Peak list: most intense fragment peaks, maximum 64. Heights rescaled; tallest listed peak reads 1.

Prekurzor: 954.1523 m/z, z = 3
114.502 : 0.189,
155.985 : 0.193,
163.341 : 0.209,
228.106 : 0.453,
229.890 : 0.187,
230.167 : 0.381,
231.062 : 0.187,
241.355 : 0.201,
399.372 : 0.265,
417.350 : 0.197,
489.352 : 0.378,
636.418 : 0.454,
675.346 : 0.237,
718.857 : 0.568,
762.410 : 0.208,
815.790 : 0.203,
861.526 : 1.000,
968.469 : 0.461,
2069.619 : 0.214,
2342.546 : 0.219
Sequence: (+229.16)-ATYRGGLEGQSSISM(+15.99)TDPQFLK(+229.16) (uncertain, 60%) or something else (uncertain, 40%)
Precursor neutral mass: 2859.435 Da
Identified fragments:
- 230.167: intact tag
- 489.352: y2
- 636.418: y3
- 675.346: b11++
- 718.857: b12++
- 861.526: y5

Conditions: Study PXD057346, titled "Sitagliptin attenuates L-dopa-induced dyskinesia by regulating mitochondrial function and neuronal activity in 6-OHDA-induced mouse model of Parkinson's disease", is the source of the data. This one is from Mus musculus. The proteins were cleaved with trypsin. Instrument = Orbitrap Exploris 240; fragmentation = HCD.